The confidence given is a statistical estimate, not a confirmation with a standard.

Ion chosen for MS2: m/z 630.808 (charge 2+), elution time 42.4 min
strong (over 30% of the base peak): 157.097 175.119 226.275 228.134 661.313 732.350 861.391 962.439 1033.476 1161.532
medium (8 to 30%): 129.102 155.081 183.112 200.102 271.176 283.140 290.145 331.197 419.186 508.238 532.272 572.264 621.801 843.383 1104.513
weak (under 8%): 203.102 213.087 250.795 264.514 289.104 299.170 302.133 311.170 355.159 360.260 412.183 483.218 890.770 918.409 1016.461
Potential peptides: {"VGAATEAELEDR": 0.99}
Elemental formula: C51H85N15O22; Order taken from the database: none
Peak identities:
- y8, 962.439
- y6, 732.350
- b2, 157.097
- y7, 861.391
- b3, 228.134
- y9, 1033.476
- y11, 1161.532
- y5, 661.313
- y1, 175.119
- y4, 532.272
- y9-H2O(2+), 508.238
- y10, 1104.513
- a4, 271.176
- y2, 290.145
- GAA internal, 200.102
- y7-H2O, 843.383
- a2, 129.102
- y3, 419.186
- y11-H2O(2+), 572.264
- precursor-H2O(2+), 621.801
- b4, 299.170
- ATE internal, 302.133

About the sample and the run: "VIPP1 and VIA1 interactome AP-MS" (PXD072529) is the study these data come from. Species listed for the study: Synechocystis sp. PCC 6803 and Chlamydomonas reinhardtii. Sample details: extract: co-immunoprecipitation eluate, in-gel trypsin digest. Digestion protease: trypsin. Fragmentation technique: HCD.